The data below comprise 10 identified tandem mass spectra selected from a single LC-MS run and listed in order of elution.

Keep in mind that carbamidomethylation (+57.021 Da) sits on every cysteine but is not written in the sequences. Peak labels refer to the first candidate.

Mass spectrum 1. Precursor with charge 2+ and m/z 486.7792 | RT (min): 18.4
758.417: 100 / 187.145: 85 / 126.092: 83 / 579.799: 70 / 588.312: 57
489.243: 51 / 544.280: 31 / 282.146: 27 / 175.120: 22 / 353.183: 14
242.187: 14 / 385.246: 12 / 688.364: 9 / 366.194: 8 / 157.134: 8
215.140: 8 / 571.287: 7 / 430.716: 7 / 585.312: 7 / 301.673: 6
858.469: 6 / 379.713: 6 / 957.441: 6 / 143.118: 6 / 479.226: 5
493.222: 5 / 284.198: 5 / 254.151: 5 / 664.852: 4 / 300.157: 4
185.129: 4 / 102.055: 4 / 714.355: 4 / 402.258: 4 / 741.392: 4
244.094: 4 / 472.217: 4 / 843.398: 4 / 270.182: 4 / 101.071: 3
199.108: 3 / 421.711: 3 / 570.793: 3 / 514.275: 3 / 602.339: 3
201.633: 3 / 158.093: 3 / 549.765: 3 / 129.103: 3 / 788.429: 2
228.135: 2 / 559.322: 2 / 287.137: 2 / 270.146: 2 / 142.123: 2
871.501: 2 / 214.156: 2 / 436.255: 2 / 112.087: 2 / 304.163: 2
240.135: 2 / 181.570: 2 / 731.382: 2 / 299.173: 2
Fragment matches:
ion	m/z
y1	175.120
y2	304.163
y4	489.243
y5	588.312
y6	758.417
y6++	379.713
y7	871.501
y7++	436.255
b2	215.140
b3	385.246
y1-NH3	158.093
y2-NH3	287.137
y4-NH3	472.217
y5-NH3	571.287
y6-NH3	741.392
a2	187.145
int K[Acetyl]V-CO	242.187
int K[Acetyl]V	270.182
int IK[Acetyl]	284.198
immonium Q	101.071
immonium E	102.055
immonium R-NH3	112.087
immonium K(ac)-NH3	126.092
immonium K(ac)	143.118
Possible peptides:
1. TIK[Acetyl]VGQER (0.99)
Mass error: +4.0 ppm
Bonds covered: 6 of 7
Protein match: Actin-related protein 2 (ARP2, P32381)
Location: 250-257
Neutral mass: 971.544 Da
Residues whose order the peaks leave open: G5-Q6

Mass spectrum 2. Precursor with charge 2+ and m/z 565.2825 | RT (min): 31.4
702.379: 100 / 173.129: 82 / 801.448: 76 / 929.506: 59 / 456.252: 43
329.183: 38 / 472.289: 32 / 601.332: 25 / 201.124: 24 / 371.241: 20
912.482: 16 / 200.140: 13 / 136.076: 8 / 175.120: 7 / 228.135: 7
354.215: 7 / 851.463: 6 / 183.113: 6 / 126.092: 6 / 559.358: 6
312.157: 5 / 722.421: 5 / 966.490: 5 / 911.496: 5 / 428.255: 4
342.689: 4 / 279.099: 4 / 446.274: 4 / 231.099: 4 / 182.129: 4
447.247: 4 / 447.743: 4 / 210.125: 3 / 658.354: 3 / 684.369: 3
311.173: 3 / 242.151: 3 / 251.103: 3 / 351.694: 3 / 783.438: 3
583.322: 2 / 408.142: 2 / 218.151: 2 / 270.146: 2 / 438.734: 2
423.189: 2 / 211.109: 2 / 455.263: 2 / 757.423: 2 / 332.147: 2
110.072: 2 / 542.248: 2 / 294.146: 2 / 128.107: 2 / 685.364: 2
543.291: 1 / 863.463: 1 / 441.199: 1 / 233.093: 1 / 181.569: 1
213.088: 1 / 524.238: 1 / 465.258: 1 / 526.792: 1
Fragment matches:
ion	m/z
y1	175.120
y3	446.274
y4	559.358
y5	722.421
y6	851.463
y7	966.490
b2	279.099
b3	408.142
a2	251.103
immonium K(ac)-NH3	126.092
immonium Y	136.076
Possible peptides:
1. YDEYLK[Acetyl]TR (0.90)
Mass error: +4.7 ppm
Bonds covered: 6 of 7
Protein match: Clathrin coat assembly protein AP180B (YAP1802, P53309)
Location: 109-116
Neutral mass: 1128.550 Da
Residues whose order the peaks leave open: K6-T7
Apparently also in the isolation window: SIQVTETPVR (2+, m/z 565.32): b2 201.124, b3 329.183, y3 371.241, b4 428.255, y4 472.289, y5 601.332, y6 702.379, y7 801.448, y8 929.506

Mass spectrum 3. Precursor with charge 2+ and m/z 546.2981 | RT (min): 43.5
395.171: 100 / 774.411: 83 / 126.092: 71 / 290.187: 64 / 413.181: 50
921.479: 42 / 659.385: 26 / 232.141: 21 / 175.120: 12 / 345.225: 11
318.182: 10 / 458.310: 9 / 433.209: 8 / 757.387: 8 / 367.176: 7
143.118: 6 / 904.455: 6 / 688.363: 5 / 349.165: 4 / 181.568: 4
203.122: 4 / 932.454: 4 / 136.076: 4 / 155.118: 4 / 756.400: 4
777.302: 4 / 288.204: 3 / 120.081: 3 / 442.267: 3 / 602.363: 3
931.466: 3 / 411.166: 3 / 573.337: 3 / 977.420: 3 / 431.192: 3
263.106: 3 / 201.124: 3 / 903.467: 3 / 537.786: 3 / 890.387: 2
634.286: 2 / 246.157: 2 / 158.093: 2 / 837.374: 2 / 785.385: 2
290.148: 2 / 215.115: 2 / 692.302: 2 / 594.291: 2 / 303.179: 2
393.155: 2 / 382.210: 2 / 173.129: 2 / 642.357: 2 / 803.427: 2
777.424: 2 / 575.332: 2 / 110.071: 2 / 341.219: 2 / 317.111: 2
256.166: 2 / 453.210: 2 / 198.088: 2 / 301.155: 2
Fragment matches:
ion	m/z
y1	175.120
y2	232.141
y3	345.225
y4	458.310
y6	659.385
y7	774.411
y8	921.479
b2	318.182
b3	433.209
b5	634.286
y1-NH3	158.093
y2-NH3	215.115
y6-NH3	642.357
y7-H2O	756.400
y7-NH3	757.387
y8-H2O	903.467
y8-NH3	904.455
b2-NH3	301.155
a1	143.118
a2	290.187
p-NH3++	537.786
int SL-CO	173.129
int SL	201.124
int DNS	317.111
immonium F	120.081
immonium K(ac)-NH3	126.092
Possible peptides:
1. K[Acetyl]FDNSLIGR (0.98)
Mass error: +4.2 ppm
Bonds covered: 7 of 8
Protein match: Uncharacterized glycosyl hydrolase YBR056W (YBR056W, P38081)
Location: 454-462
Neutral mass: 1090.582 Da
Residues whose order the peaks leave open: N4-S5

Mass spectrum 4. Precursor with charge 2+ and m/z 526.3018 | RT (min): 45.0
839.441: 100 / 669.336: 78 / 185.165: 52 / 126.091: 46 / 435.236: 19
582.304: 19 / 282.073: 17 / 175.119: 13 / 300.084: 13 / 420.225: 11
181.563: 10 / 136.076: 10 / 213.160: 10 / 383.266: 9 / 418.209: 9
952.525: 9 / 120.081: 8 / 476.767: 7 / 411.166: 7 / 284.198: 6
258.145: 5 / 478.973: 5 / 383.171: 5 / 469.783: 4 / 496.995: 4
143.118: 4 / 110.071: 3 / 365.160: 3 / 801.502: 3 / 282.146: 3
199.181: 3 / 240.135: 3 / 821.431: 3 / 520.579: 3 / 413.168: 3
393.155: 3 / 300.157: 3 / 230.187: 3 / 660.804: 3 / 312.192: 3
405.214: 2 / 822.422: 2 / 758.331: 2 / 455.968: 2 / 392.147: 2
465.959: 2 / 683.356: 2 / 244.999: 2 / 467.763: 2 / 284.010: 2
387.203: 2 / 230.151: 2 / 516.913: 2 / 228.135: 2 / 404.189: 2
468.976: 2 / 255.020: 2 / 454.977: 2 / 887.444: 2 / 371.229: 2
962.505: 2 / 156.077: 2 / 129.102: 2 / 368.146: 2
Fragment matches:
ion	m/z
y1	175.119
y3	435.236
y4	582.304
y5	669.336
y6	839.441
y6++	420.225
y7	952.525
y7++	476.767
b2	213.160
b3	383.266
y3-NH3	418.209
y6-H2O	821.431
y6-NH3	822.422
y7-H2O++	467.763
a2	185.165
int K[Acetyl]S-CO	230.151
int K[Acetyl]S-H2O	240.135
int K[Acetyl]S	258.145
int IK[Acetyl]	284.198
int IK[Acetyl]S	371.229
int K[Acetyl]SF-H2O	387.203
int K[Acetyl]SF	405.214
immonium F	120.081
immonium K(ac)-NH3	126.091
immonium Y	136.076
immonium K(ac)	143.118
Possible peptides:
1. VIK[Acetyl]SFPYR (0.99)
Mass error: +2.7 ppm
Bonds covered: 6 of 7
Protein match: Altered inheritance rate of mitochondria protein 29 (AIM29, P36154)
Location: 38-45
Neutral mass: 1050.589 Da
Residues whose order the peaks leave open: P6-Y7

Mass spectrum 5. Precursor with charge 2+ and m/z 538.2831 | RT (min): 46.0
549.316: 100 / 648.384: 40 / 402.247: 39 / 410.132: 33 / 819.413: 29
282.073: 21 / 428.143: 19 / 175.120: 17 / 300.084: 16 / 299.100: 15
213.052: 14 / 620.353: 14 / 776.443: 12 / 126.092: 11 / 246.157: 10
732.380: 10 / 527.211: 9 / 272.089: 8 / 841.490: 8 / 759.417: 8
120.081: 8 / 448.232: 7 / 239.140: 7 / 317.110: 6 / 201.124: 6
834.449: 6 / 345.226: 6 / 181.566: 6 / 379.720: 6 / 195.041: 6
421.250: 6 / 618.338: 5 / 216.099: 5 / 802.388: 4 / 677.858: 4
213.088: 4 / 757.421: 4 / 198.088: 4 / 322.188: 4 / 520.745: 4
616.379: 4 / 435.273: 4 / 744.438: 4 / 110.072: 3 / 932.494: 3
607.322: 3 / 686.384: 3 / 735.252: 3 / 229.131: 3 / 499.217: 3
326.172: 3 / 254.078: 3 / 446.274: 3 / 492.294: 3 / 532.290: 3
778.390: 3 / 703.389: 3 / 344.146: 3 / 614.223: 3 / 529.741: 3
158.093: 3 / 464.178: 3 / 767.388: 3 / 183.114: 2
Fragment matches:
ion	m/z
y1	175.120
y3	448.232
y4	618.338
y5	732.380
y6	819.413
y7	932.494
y1-NH3	158.093
y6-NH3	802.388
b2-H2O	239.140
b3-H2O	326.172
immonium K(ac)-NH3	126.092
Possible peptides:
1. [Acetyl]-TISNK[Acetyl]SWR (0.90)
Mass error: +5.4 ppm
Bonds covered: 6 of 7
Protein match: Vitamin H transporter (VHT1, P53241)
Location: 2-9
Neutral mass: 1074.552 Da
Residues whose order the peaks leave open: S6-W7

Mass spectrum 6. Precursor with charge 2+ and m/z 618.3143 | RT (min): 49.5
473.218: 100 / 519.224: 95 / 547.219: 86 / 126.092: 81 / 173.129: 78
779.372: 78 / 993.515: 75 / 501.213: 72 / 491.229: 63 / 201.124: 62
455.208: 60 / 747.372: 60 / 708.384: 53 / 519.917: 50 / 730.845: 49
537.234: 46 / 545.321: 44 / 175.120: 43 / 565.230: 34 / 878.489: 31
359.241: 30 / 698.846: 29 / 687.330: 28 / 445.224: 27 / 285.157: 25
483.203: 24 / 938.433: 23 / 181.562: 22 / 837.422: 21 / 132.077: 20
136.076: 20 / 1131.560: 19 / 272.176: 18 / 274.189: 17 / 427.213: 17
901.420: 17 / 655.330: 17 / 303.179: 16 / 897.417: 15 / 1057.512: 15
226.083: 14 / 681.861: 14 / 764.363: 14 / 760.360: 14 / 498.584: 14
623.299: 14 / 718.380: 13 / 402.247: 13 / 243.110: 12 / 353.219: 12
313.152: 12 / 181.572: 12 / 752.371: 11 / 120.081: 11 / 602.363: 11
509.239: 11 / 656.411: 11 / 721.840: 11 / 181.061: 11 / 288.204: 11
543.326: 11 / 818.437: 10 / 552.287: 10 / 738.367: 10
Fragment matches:
ion	m/z
y1	175.120
y2	288.204
y3	359.241
y4	545.321
y5	708.384
y6	878.489
y7	993.515
b2	243.110
y8-H2O++	552.287
b2-NH3	226.083
immonium K(ac)-NH3	126.092
immonium Y	136.076
Possible peptides:
1. NQDK[Acetyl]YWALR (0.99)
Mass error: +3.7 ppm
Bonds covered: 7 of 8
Protein match: DNA mismatch repair protein HSM3 (HSM3, P38348)
Location: 250-258
Neutral mass: 1234.614 Da
Residues whose order the peaks leave open: N1-Q2

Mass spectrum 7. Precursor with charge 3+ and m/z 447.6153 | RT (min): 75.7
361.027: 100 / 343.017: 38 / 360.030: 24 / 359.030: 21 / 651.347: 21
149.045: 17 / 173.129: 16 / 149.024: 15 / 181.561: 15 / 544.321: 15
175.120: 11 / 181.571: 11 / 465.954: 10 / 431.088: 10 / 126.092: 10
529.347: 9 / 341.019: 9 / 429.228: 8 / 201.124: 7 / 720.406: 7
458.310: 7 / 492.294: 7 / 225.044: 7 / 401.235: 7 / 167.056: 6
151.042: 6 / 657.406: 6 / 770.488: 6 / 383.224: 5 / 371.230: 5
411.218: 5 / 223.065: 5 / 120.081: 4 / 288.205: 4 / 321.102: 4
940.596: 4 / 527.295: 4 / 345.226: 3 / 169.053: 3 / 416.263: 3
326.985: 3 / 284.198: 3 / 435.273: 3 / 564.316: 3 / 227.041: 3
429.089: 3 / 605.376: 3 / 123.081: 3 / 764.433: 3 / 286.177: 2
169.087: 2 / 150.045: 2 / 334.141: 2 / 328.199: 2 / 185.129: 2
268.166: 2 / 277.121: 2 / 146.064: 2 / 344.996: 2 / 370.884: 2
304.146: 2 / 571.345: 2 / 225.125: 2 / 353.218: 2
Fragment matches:
ion	m/z
y1	175.120
y2	288.205
y3	416.263
y4	544.321
y5	657.406
y6	770.488
y7	940.596
b2	201.124
b4	401.235
b5	571.345
b5++	286.177
y4-NH3	527.295
a2	173.129
immonium K(ac)-NH3	126.092
Possible peptides:
1. SLSLK[Acetyl]LIQQLR (0.99)
Mass error: +4.0 ppm
Bonds covered: 8 of 10
Protein match: RNA cytidine acetyltransferase (KRE33, P53914)
Location: 421-431
Neutral mass: 1339.824 Da
Residues whose order the peaks leave open: S1-L2, S3-L4

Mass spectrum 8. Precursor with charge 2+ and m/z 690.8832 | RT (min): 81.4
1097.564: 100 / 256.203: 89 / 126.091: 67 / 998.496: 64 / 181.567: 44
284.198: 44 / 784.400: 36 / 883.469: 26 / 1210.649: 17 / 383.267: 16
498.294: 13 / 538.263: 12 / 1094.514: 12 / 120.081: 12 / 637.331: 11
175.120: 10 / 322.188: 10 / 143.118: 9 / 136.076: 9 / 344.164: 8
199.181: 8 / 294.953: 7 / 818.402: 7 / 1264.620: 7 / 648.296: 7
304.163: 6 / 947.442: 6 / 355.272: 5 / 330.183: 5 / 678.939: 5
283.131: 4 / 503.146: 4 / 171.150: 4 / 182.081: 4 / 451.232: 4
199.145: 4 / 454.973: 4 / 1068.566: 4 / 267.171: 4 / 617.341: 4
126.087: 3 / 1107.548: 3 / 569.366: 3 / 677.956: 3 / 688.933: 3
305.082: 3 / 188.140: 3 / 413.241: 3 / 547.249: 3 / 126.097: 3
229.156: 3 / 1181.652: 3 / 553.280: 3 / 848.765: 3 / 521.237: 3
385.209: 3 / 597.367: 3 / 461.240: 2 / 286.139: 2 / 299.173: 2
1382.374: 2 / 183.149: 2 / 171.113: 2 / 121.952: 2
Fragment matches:
ion	m/z
y1	175.120
y2	322.188
y3	451.232
y4	538.263
y5	637.331
y6	784.400
y7	883.469
y8	998.496
y9	1097.564
y10	1210.649
b2	284.198
b3	383.267
b4	498.294
b5	597.367
y4-NH3	521.237
b2-NH3	267.171
a1	143.118
a2	256.203
a3	355.272
a5	569.366
int VDVF	461.240
immonium F	120.081
immonium K(ac)-NH3	126.091
Possible peptides:
1. K[Acetyl]LVDVFVSEFR (0.99)
Mass error: +5.0 ppm
Bonds covered: 10 of 10
Protein match: Bifunctional protein RIB2 (RIB2, Q12362)
Location: 100-110
Neutral mass: 1379.752 Da
Residues whose order the peaks leave open: none

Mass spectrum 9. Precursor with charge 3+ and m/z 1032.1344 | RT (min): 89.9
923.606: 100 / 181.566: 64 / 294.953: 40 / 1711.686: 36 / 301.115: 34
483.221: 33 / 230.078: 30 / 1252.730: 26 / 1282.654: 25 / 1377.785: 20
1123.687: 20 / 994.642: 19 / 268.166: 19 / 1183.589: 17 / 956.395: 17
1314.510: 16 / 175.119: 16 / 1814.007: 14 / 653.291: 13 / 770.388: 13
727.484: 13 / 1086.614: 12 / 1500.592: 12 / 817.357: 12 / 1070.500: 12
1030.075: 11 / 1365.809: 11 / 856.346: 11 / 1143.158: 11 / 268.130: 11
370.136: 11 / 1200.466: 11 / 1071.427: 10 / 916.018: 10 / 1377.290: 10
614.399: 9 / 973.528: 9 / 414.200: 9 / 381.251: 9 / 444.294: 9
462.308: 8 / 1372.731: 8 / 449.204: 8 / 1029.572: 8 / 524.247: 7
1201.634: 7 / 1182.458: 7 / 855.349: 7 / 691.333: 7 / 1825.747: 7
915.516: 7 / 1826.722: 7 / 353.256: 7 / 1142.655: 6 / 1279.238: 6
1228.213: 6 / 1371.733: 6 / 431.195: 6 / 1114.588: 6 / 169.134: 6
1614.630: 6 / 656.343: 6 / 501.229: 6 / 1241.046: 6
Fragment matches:
ion	m/z
y1	175.119
y4	524.247
y5	653.291
y7	855.349
y8	956.395
y9	1071.427
y10	1200.466
y11	1314.510
y12	1500.592
y13	1614.630
y14	1711.686
y14++	856.346
y22++	1241.046
b2	230.078
b3	301.115
b4	414.200
b5	501.229
y10-H2O	1182.458
b5-H2O	483.221
int IPG	268.166
int IPGI	381.251
Possible peptides:
1. DNAISIPGIISGMNPNWNEDTSDESFDR (0.99)
Mass error: +6.2 ppm
Bonds covered: 16 of 27
Protein match: MYG1 protein YER156C (YER156C, P40093)
Location: 160-187
Neutral mass: 3093.381 Da
Residues whose order the peaks leave open: D1-N2, P7-N14, S22-D23, S25-D27

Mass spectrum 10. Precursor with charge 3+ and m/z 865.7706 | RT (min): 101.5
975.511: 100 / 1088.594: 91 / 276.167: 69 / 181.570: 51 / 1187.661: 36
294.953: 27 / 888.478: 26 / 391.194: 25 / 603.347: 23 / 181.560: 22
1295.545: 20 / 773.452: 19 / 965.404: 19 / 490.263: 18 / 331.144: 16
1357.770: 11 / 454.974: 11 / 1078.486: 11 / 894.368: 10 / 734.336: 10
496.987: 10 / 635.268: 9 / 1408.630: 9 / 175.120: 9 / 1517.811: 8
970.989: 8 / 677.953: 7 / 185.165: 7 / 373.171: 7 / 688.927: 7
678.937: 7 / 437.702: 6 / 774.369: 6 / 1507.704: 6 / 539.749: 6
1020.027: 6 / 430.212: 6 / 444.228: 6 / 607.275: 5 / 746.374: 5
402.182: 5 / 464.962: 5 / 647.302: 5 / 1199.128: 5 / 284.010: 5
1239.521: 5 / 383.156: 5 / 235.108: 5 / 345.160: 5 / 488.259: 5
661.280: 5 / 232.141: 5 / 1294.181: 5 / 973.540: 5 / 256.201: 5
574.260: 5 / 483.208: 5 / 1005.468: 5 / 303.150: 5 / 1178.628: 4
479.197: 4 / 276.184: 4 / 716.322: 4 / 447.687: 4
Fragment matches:
ion	m/z
y1	175.120
y2	276.167
y3	391.194
y4	490.263
y5	603.347
y6	773.452
y7	888.478
y8	975.511
y8++	488.259
y9	1088.594
y10	1187.661
y12	1357.770
y13	1517.811
b2	235.108
b6	635.268
b7	734.336
b8	894.368
b9	965.404
b10	1078.486
b12	1295.545
b13	1408.630
b14	1507.704
b7-H2O	716.322
a6	607.275
int VCA	331.144
int CAL	345.160
int SDK[Acetyl]	373.171
int ALCG	402.182
int VVCA	430.212
int VCAL	444.228
Possible peptides:
1. FSEGDVVCALCGLVLSDK[Acetyl]LVDTR (0.99)
Mass error: +6.9 ppm
Bonds covered: 18 of 22
Protein match: Transcription initiation factor IIB (SUA7, P29055)
Location: 38-60
Neutral mass: 2594.290 Da
Residues whose order the peaks leave open: F1-S2, E3-V6

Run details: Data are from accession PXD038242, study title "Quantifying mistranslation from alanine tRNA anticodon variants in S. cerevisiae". The sample was obtained from Saccharomyces cerevisiae. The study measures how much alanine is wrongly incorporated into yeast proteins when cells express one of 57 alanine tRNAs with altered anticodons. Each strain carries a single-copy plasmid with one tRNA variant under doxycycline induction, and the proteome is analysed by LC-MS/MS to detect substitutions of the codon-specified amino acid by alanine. Recorded for this sample: material: cells; medium: medium lacking leucine and uracil. Proteins were cut into peptides with trypsin. Acquisition: HCD on Orbitrap Eclipse.